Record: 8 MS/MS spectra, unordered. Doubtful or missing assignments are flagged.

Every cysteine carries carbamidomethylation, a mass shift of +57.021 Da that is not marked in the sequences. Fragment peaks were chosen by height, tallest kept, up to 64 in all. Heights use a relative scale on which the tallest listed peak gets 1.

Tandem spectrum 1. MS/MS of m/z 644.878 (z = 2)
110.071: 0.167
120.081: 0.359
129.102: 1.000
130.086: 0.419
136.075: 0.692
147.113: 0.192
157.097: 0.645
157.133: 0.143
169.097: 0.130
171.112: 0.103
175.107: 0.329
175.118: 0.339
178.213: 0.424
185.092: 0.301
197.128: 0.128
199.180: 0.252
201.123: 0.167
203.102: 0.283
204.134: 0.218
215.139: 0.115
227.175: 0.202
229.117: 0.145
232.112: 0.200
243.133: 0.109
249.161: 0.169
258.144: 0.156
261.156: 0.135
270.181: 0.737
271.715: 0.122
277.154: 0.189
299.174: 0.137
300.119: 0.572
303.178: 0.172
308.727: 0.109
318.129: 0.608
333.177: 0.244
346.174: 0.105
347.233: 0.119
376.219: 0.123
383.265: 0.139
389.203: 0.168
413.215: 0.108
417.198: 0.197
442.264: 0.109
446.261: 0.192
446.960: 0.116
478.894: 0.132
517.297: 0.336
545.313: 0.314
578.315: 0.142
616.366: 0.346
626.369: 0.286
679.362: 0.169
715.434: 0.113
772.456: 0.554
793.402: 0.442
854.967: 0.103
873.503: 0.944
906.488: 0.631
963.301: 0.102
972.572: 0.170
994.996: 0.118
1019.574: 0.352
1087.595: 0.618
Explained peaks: no assignments
Peptide matches: no peptide assigned

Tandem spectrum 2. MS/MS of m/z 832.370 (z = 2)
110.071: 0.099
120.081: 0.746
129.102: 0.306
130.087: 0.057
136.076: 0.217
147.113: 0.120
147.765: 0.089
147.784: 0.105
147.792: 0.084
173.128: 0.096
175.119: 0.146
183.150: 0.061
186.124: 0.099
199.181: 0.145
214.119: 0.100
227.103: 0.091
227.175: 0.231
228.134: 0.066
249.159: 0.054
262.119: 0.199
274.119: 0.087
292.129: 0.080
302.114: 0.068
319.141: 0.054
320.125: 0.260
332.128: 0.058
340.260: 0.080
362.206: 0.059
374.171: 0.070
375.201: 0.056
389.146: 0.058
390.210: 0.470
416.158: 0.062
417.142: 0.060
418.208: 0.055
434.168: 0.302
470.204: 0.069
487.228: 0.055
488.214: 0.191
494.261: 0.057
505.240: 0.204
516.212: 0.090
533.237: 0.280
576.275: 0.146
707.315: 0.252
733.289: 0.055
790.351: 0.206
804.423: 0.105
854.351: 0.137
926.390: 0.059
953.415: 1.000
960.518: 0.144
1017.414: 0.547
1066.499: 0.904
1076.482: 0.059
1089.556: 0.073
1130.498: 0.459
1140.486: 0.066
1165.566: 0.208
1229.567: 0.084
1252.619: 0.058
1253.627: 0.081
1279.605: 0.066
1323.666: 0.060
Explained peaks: 175.119 y1 | 390.210 y4 | 505.240 y5 | 576.275 y6 | 707.315 y7 | 854.351 y8 | 1017.414 y9 | 1130.498 y10 | 1229.567 y11 | 320.125 b3 | 434.168 b4 | 533.237 b5 | 487.228 y5-H2O | 488.214 y5-NH3 | 790.351 y8-CH4SO | 953.415 y9-CH4SO | 1066.499 y10-CH4SO | 1165.566 y11-CH4SO | 1279.605 y12-CH4SO | 302.114 b3-H2O | 416.158 b4-H2O | 417.142 b4-NH3 | 516.212 b5-NH3 | 1140.486 b10-H2O | 292.129 a3 | 186.124 NV-CO internal | 214.119 NV internal | 262.119 FN internal | 319.141 GFN internal | 418.208 GFNV internal | 120.081 imm. F | 136.076 imm. Y
Peptide matches:
1. DGFNVIYM(ox)MADSGAR picked at isotope +1 (confidence 98%)
Monoisotopic mass: 1661.7178 Da

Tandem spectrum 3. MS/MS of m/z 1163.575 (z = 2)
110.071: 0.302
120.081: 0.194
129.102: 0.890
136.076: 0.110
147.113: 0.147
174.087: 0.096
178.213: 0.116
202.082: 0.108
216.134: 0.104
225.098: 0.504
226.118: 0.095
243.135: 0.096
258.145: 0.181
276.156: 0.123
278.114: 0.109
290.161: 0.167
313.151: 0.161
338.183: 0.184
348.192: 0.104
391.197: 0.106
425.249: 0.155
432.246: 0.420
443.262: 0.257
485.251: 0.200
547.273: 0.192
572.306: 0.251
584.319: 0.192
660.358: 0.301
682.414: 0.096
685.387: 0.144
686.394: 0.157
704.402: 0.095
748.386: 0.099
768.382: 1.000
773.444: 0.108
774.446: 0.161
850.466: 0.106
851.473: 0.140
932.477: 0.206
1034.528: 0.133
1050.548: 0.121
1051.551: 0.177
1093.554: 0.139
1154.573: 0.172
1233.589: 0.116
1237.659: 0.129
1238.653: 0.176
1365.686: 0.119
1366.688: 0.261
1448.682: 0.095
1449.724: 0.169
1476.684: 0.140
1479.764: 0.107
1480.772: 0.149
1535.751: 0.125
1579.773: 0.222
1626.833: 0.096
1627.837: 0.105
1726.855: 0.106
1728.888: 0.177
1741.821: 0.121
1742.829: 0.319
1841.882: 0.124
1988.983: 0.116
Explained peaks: no assignments
Peptide matches: no reliable match

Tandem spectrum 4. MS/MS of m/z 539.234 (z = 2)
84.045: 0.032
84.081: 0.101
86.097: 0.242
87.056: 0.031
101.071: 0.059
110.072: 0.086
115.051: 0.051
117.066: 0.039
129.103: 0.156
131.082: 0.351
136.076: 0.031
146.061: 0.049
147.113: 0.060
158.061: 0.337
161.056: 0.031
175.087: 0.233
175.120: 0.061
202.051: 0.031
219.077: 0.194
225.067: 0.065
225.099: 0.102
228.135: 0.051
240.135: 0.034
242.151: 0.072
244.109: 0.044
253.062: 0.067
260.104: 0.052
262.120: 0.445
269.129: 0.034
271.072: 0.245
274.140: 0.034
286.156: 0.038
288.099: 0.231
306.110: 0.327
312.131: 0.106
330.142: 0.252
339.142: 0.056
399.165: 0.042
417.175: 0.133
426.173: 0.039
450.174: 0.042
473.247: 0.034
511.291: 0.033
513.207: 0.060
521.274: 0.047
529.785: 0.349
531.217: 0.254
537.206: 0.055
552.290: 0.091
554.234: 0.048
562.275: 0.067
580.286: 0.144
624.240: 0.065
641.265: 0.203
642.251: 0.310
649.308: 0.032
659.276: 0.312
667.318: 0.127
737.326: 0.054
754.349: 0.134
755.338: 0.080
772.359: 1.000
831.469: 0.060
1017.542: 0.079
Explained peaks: no assignments
Peptide matches: not identified

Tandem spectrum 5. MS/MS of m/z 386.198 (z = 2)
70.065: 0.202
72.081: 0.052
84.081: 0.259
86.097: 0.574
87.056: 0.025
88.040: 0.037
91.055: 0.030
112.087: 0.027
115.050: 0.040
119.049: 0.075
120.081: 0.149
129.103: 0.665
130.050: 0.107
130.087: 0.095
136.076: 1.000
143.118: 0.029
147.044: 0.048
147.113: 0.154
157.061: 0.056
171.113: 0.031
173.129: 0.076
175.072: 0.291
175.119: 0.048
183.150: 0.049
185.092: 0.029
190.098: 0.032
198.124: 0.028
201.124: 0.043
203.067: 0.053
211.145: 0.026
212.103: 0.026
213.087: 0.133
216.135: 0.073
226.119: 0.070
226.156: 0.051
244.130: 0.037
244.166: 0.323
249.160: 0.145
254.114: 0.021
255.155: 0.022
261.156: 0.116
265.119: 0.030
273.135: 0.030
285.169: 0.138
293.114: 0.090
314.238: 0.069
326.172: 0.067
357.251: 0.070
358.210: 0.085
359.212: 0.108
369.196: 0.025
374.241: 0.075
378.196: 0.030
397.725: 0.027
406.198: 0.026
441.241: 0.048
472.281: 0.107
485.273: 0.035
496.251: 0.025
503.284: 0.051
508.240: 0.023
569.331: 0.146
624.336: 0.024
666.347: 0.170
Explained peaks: 147.113 y1 | 244.166 y2 | 357.251 y3 | 569.331 y5 | 285.169 y5 2+ | 203.067 b2 | 129.103 y1-H2O | 130.087 y1-NH3 | 226.156 y2-H2O | 88.040 a1 | 175.072 a2 | 326.172 DPI internal | 70.065 imm. P | 84.081 imm. K-NH3 | 86.097 imm. L/I
Peptide matches:
1. N(deam)SDPIPK (confidence 95%)
2. N(deam)SPDIPK (confidence 5%)
The order of two neighbouring residues is in doubt.
Monoisotopic mass: 770.3810 Da

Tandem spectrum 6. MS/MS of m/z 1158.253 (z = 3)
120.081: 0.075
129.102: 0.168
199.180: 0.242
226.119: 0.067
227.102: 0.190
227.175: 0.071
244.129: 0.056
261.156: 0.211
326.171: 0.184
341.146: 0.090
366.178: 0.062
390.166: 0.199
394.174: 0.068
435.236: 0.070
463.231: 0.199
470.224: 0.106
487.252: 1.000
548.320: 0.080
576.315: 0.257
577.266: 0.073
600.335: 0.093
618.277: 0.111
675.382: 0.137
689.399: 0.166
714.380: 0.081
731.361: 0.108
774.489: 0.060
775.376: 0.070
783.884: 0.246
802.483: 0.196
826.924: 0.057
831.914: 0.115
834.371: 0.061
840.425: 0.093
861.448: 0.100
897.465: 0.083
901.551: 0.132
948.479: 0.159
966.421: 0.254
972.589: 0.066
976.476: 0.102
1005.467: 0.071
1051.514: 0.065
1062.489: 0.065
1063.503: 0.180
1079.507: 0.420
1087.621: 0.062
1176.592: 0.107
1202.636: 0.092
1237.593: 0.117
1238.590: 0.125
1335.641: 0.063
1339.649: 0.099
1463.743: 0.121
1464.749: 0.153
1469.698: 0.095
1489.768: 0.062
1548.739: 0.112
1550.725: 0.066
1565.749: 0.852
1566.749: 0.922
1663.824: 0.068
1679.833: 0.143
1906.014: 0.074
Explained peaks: no assignments
Peptide matches: unidentified

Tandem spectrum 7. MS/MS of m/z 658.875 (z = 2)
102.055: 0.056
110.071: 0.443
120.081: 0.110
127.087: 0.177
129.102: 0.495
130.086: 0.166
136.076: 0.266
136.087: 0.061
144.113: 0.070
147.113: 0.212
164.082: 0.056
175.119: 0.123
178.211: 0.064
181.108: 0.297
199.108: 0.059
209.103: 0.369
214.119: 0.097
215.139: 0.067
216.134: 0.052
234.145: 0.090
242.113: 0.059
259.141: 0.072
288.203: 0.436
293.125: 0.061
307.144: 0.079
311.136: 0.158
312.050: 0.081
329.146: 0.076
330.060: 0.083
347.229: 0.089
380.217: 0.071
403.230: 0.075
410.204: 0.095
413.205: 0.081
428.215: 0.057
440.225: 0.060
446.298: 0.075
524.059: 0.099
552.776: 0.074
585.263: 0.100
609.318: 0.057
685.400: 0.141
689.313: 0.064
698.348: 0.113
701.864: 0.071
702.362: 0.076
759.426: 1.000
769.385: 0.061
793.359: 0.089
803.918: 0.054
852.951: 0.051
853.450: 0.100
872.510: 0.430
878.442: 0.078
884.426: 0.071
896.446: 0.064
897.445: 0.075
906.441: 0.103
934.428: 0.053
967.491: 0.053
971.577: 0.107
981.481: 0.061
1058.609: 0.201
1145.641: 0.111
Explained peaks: no assignments
Peptide matches: no peptide assigned

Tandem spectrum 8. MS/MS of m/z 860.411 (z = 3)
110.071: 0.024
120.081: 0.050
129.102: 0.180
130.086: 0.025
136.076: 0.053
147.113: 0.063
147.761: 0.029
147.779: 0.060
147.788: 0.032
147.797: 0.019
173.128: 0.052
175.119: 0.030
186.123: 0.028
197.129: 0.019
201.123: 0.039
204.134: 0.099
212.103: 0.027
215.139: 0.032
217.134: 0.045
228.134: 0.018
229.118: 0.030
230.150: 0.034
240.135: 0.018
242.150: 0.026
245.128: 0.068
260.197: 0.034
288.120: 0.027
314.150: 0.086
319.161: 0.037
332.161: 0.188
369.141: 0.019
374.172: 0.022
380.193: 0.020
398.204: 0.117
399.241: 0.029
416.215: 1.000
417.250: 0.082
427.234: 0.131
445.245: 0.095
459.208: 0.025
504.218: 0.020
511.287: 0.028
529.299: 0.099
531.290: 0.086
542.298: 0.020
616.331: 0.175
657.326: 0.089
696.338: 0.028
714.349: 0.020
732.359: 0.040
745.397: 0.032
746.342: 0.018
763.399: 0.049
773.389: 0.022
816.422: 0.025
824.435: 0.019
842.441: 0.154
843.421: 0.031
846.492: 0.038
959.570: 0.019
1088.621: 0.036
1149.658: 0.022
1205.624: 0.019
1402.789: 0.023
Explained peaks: no assignments
Peptide matches: unassigned

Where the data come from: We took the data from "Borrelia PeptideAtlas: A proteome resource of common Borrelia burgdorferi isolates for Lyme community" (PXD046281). organism=Borreliella burgdorferi. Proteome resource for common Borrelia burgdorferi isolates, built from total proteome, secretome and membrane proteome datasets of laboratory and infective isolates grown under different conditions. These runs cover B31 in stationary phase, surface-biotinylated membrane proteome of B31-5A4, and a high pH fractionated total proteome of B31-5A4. Cultured spirochetes; membrane proteins enriched by surface biotinylation, total proteome fractionated by high pH reversed-phase chromatography; tryptic digests analysed by LC-MS/MS (Q Exactive and other instruments).